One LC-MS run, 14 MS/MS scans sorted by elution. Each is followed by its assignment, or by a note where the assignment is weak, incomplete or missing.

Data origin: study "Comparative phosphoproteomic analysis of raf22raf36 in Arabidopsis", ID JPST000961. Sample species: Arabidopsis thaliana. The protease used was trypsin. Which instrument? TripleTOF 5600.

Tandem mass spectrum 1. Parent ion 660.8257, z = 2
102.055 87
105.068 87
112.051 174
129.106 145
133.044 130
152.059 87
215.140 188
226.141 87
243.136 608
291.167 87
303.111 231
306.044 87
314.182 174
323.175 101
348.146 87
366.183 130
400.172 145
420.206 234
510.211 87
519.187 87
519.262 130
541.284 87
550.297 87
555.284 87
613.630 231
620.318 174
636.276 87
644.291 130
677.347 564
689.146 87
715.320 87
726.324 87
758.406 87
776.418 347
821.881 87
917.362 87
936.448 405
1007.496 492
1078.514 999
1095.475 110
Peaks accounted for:
291.167 → y(3)
420.206 → y(4)
620.318 → y(6)
677.347 → y(7)
776.418 → y(8)
936.448 → y(9)
1007.496 → y(10)
1078.514 → y(11)
243.136 → b(2)
758.406 → y(8)-H2O
215.140 → a(2)
303.111 → internal AAC(+57.02)
102.055 → Imm-E
133.044 → Imm-C(cam)
Possible sequences:
* LEAAC(+57.02)VGTVESGK | 0.99
Theoretical neutral mass: 1319.6391 Da | Matched intensity: 62% | Backbone bonds with an ion: 8 of 12 | Measured neutral mass: 1319.637 Da

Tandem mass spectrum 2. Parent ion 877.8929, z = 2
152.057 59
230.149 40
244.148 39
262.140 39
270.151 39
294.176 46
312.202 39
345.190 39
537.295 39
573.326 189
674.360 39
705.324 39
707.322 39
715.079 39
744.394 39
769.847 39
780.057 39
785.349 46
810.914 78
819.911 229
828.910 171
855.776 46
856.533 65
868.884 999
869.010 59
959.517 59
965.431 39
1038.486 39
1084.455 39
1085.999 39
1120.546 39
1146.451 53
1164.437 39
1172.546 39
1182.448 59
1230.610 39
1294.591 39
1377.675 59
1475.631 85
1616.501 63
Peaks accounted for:
262.140 → y(2)
573.326 → y(5)
674.360 → y(6)
959.517 → y(8)
769.847 → y(13)²⁺
1182.448 → b(10)
1164.437 → b(10)-H2O
1475.631 → b(13)-H2O
828.910 → p-H3PO4²⁺
868.884 → p-H2O²⁺
230.149 → internal TK
Possible sequences:
* ESVTS(+79.97)PDRETPLTKD | 0.40
* ESVT(+79.97)SPDRETPLTKD | 0.40
* ES(+79.97)VTSPDRETPLTKD | 0.10
Same sequence; the site is what is uncertain.
Measured neutral mass: 1753.771 Da

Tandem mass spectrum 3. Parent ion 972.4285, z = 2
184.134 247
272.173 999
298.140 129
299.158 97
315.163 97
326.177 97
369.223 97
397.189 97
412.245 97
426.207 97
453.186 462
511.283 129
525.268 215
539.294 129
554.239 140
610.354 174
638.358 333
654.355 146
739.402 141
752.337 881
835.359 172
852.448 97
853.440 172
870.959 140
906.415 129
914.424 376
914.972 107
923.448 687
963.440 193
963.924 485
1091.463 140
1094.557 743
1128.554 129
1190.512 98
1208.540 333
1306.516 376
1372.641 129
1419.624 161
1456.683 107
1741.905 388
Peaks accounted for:
272.173 → y(2)
453.186 → y(3)
554.239 → y(4)
752.337 → y(6)
1306.516 → y(11)
326.177 → b(3)
525.268 → b(5)
638.358 → b(6)
739.402 → b(7)
853.440 → b(8)
654.355 → y(6)-H3PO4
835.359 → y(7)-H3PO4
906.415 → y(8)-H3PO4
1208.540 → y(11)-H3PO4
1094.557 → b(11)-H3PO4
1372.641 → b(13)-H2O
610.354 → a(6)
923.448 → p-H3PO4²⁺
963.440 → p-H2O²⁺
963.924 → p-NH3²⁺
298.140 → internal PEA
Possible sequences:
* VPEAQITNSAT(+79.97)PTTT(+79.97)PR | 0.65
* VPEAQITNS(+79.97)ATPTTT(+79.97)PR | 0.20
* VPEAQITNSAT(+79.97)PTT(+79.97)TPR | 0.05
Same sequence; the site is what is uncertain.
Measured neutral mass: 1942.842 Da

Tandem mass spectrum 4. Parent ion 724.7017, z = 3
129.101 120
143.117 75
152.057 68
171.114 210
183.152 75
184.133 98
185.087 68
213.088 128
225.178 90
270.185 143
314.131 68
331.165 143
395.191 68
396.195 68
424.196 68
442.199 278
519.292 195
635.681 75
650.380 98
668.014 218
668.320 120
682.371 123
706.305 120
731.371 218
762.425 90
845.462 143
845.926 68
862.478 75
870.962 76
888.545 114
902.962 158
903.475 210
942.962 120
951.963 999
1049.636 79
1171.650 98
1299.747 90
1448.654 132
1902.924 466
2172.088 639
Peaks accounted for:
519.292 → y(4)
731.371 → y(12)²⁺
845.926 → y(14)²⁺
1902.924 → y(16)
951.963 → y(16)²⁺
171.114 → b(2)
270.185 → b(3)
682.371 → y(12)-H3PO4²⁺
902.962 → y(16)-H3PO4²⁺
942.962 → y(16)-H2O²⁺
143.117 → a(2)
2172.088 → p
213.088 → internal PD
442.199 → internal PDTQ
Possible sequences:
* VAVPDTQPLSNPPRT(+79.97)PM(+15.99)KK | 0.65
* VAVPDTQPLS(+79.97)NPPRTPM(+15.99)KK | 0.25
Same sequence; the site is what is uncertain.
Measured neutral mass: 2171.083 Da

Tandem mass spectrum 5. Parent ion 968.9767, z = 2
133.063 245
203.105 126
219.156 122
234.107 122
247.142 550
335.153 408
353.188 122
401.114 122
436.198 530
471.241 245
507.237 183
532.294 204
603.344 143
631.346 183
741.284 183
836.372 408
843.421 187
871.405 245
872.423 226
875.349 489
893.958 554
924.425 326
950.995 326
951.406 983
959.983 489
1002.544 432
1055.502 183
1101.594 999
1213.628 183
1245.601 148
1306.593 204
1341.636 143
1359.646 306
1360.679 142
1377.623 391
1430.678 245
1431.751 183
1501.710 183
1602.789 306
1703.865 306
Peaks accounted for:
133.063 → y(1)
234.107 → y(2)
335.153 → y(3)
436.198 → y(4)
507.237 → y(5)
836.372 → y(8)
1306.593 → y(13)
1377.623 → y(14)
247.142 → b(2)
631.346 → b(6)
1002.544 → b(10)
1101.594 → b(11)
1602.789 → b(16)
1703.865 → b(17)
1359.646 → y(14)-H2O
872.423 → b(9)-NH3
1213.628 → b(12)-NH3
1341.636 → b(13)-H2O
603.344 → a(6)
959.983 → p-H2O²⁺
471.241 → internal LVEE
Possible sequences:
* FVVDVAGSNLVEEAATTTN | 0.99
Theoretical neutral mass: 1935.9426 Da | Matched intensity: 58% | Backbone bonds with an ion: 10 of 18 | Measured neutral mass: 1935.939 Da

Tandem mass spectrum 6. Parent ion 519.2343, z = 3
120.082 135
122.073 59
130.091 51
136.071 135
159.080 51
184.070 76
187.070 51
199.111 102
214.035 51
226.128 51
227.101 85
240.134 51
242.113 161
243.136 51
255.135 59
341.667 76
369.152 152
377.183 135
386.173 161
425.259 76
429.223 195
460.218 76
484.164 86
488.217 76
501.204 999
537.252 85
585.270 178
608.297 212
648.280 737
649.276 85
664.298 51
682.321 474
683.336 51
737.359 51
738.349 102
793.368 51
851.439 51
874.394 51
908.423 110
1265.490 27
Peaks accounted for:
585.270 → y(5)
682.321 → y(6)
341.667 → y(6)²⁺
908.423 → y(8)
386.173 → b(3)
501.204 → b(4)
648.280 → b(5)
793.368 → y(7)-H2O
369.152 → b(3)-NH3
227.101 → internal PE
242.113 → internal PSG
120.082 → Imm-F
Possible sequences:
* RNDDFPEPSGYMK | 0.90
Theoretical neutral mass: 1554.6773 Da | Matched intensity: 60% | Backbone bonds with an ion: 5 of 12 | Measured neutral mass: 1554.681 Da

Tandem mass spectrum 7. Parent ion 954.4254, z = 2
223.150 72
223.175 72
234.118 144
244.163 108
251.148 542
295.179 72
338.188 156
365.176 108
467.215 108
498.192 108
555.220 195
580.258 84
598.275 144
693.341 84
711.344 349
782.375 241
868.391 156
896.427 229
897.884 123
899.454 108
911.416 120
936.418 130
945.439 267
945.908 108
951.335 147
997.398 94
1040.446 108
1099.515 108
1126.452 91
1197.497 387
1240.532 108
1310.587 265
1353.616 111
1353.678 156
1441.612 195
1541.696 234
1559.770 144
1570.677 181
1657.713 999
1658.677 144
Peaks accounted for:
244.163 → y(2)
498.192 → y(4)
555.220 → y(5)
868.391 → y(8)
997.398 → y(9)
1126.452 → y(10)
1197.497 → y(11)
1310.587 → y(12)
1441.612 → y(13)
1570.677 → y(14)
1657.713 → y(15)
897.884 → y(16)²⁺
251.148 → b(2)
338.188 → b(3)
467.215 → b(4)
598.275 → b(5)
711.344 → b(6)
782.375 → b(7)
911.416 → b(8)
1040.446 → b(9)
1240.532 → b(11)
1353.616 → b(12)
899.454 → y(9)-H3PO4
1099.515 → y(11)-H3PO4
580.258 → b(5)-H2O
693.341 → b(6)-H2O
223.150 → a(2)
945.439 → p-H2O²⁺
945.908 → p-NH3²⁺
Possible sequences:
* LHSEMIAEEEAIGSS(+79.97)PK | 0.70
* LHSEMIAEEEAIGS(+79.97)SPK | 0.25
Same sequence; the site is what is uncertain.
Measured neutral mass: 1906.836 Da

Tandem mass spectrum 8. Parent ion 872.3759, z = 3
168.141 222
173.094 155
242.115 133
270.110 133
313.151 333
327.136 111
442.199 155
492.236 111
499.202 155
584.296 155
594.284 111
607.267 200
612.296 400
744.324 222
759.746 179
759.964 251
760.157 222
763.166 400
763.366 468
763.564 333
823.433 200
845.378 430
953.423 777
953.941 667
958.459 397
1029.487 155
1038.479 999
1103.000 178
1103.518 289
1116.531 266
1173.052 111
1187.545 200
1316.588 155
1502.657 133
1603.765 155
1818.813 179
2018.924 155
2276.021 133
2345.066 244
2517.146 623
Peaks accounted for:
492.236 → y(4)
607.267 → y(5)
744.324 → y(6)
845.378 → y(7)
958.459 → y(8)
1029.487 → y(9)
1116.531 → y(10)
1187.545 → y(11)
594.284 → y(11)²⁺
1316.588 → y(12)
1502.657 → y(14)
1818.813 → y(17)
953.423 → y(18)²⁺
2018.924 → y(19)
1038.479 → y(20)²⁺
1103.000 → y(21)²⁺
2276.021 → y(22)
173.094 → b(2)
2345.066 → y(23)-H3PO4
242.115 → b(3)-H3PO4
313.151 → b(4)-H3PO4
442.199 → b(5)-H3PO4
612.296 → b(7)-H3PO4
Possible sequences:
* TAS(+79.97)AEGLSTNTGEEASAITHDETSR | 0.95
Theoretical neutral mass: 2614.1032 Da | Matched intensity: 57% | Backbone bonds with an ion: 17 of 24 | Measured neutral mass: 2614.106 Da

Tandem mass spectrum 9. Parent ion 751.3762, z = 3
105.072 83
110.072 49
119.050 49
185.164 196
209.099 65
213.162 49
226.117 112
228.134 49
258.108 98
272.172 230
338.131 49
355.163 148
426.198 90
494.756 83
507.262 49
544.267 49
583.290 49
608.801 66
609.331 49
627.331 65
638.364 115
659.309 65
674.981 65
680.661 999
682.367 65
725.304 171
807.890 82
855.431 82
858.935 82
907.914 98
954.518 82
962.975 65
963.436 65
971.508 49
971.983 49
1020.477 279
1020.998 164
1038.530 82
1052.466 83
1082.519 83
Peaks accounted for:
272.172 → y(2)
725.304 → y(6)
1052.466 → y(9)
659.309 → y(11)²⁺
807.890 → y(14)²⁺
907.914 → y(16)²⁺
1020.477 → y(18)²⁺
680.661 → y(18)³⁺
213.162 → b(2)
627.331 → y(6)-H3PO4
855.431 → y(8)-H3PO4
954.518 → y(9)-H3PO4
858.935 → y(16)-H3PO4²⁺
963.436 → y(17)-NH3²⁺
971.508 → y(18)-H3PO4²⁺
185.164 → a(2)
355.163 → internal PQE
426.198 → internal PQEA
110.072 → Imm-H
Possible sequences:
* VLPQEAPSLHQVEVGQTS(+79.97)PR | 0.80
* VLPQEAPSLHQVEVGQT(+79.97)SPR | 0.05
Same sequence; the site is what is uncertain.
Measured neutral mass: 2251.107 Da

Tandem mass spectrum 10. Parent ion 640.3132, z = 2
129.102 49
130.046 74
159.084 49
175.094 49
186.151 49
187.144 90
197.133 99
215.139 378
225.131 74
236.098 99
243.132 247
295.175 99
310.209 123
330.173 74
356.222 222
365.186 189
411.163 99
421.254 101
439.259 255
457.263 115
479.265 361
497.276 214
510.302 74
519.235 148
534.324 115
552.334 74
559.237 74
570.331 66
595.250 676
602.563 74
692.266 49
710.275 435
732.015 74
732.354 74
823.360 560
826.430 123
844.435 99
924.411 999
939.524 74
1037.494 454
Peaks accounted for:
411.163 → y(3)
595.250 → y(5)
710.275 → y(6)
823.360 → y(7)
924.411 → y(8)
1037.494 → y(9)
243.132 → b(2)
356.222 → b(3)
457.263 → b(4)
129.102 → y(1)-H2O
497.276 → y(5)-H3PO4
692.266 → y(6)-H2O
826.430 → y(8)-H3PO4
939.524 → y(9)-H3PO4
439.259 → b(4)-H2O
552.334 → b(5)-H2O
215.139 → a(2)
Possible sequences:
* EIITLDPSS(+79.97)PK | 0.95
Theoretical neutral mass: 1278.6108 Da | Matched intensity: 68% | Backbone bonds with an ion: 6 of 10 | Measured neutral mass: 1278.612 Da

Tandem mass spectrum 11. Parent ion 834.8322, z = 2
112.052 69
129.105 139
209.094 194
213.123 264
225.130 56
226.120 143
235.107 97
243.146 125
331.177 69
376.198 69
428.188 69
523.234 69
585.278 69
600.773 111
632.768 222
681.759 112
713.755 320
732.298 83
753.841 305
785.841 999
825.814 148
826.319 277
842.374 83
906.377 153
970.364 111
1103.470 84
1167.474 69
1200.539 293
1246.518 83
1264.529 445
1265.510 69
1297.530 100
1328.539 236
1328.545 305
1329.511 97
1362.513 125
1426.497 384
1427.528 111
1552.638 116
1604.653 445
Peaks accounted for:
376.198 → y(4)
523.234 → y(5)
1426.497 → y(14)
713.755 → y(14)²⁺
243.146 → b(2)
970.364 → y(10)-H3PO4
1328.539 → y(14)-H3PO4
1362.513 → y(14)-CH4SO
681.759 → y(14)-CH4SO²⁺
226.120 → b(2)-NH3
785.841 → p-H3PO4²⁺
825.814 → p-H2O²⁺
826.319 → p-NH3²⁺
Possible sequences:
* NKPGGFSSM(+15.99)GS(+79.97)M(+15.99)GSGR | 0.35
* NKPGGFSS(+79.97)M(+15.99)GSM(+15.99)GSGR | 0.30
* NKPGGFS(+79.97)SM(+15.99)GSM(+15.99)GSGR | 0.25
Same sequence; the site is what is uncertain.
Measured neutral mass: 1667.650 Da

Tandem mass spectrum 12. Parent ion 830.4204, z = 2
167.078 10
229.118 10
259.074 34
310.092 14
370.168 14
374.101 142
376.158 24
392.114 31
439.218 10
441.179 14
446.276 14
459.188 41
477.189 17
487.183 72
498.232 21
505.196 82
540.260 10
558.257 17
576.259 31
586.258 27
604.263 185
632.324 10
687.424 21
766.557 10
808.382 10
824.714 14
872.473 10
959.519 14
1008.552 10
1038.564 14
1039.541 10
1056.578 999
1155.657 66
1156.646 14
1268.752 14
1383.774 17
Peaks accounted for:
446.276 → y(4)
687.424 → y(6)
959.519 → y(9)
1056.578 → y(10)
1155.657 → y(11)
1268.752 → y(12)
1383.774 → y(13)
392.114 → b(3)
505.196 → b(4)
604.263 → b(5)
1038.564 → y(10)-H2O
1039.541 → y(10)-NH3
259.074 → b(2)-H2O
374.101 → b(3)-H2O
487.183 → b(4)-H2O
586.258 → b(5)-H2O
229.118 → internal DL
376.158 → internal M(+15.99)DL
498.232 → internal PSGQQ
Possible sequences:
* EM(+15.99)DLVPSGQQLSLAR | 0.99
Theoretical neutral mass: 1658.8298 Da | Matched intensity: 87% | Backbone bonds with an ion: 7 of 14 | Measured neutral mass: 1658.826 Da

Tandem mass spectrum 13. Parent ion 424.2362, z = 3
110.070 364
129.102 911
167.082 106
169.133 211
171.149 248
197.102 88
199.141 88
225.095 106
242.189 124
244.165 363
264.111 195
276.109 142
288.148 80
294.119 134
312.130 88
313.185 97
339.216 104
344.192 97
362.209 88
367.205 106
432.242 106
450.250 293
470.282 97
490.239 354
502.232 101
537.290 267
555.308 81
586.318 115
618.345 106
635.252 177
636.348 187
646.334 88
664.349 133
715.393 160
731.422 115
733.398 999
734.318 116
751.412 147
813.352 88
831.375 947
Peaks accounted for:
244.165 → y(2)
635.252 → y(5)
734.318 → y(6)
831.375 → y(7)
586.318 → y(10)²⁺
199.141 → b(2)
129.102 → y(1)-H2O
313.185 → y(3)-H3PO4
450.250 → y(4)-H3PO4
636.348 → y(6)-H3PO4
733.398 → y(7)-H3PO4
813.352 → y(7)-H2O
367.205 → y(7)-H3PO4²⁺
171.149 → a(2)
197.102 → internal SH-CO
225.095 → internal SH
110.070 → Imm-H
Possible sequences:
* VVLKPVSHS(+79.97)PK | 0.98
Theoretical neutral mass: 1269.6846 Da | Matched intensity: 63% | Backbone bonds with an ion: 6 of 10 | Measured neutral mass: 1269.687 Da

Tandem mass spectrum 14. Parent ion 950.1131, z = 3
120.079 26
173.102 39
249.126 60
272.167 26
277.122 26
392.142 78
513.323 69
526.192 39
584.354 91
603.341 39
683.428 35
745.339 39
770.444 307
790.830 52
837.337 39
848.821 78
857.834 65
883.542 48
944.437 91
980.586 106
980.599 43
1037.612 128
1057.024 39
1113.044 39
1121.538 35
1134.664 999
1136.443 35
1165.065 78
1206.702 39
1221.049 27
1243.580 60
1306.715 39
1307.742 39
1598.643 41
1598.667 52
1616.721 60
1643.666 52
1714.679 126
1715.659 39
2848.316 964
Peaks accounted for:
272.167 → y(2)
513.323 → y(4)
584.354 → y(5)
683.428 → y(6)
770.444 → y(7)
883.542 → y(8)
980.586 → y(9)
1037.612 → y(10)
1134.664 → y(11)
1057.024 → y(21)²⁺
1121.538 → y(22)²⁺
1165.065 → y(23)²⁺
277.122 → b(2)
392.142 → b(3)
837.337 → b(7)
1714.679 → b(16)
857.834 → b(16)²⁺
1113.044 → y(22)-NH3²⁺
848.821 → b(16)-H2O²⁺
249.126 → a(2)
944.437 → p-NH3³⁺
2848.316 → p
120.079 → Imm-F
Possible sequences:
* FEDQSETSSS(+79.97)HGGITAPGPISVAQLPR | 0.25
* FEDQSETSSSHGGIT(+79.97)APGPISVAQLPR | 0.25
* FEDQSETSS(+79.97)SHGGITAPGPISVAQLPR | 0.20
* FEDQSETS(+79.97)SSHGGITAPGPISVAQLPR | 0.20
Same sequence; the site is what is uncertain.
Measured neutral mass: 2847.317 Da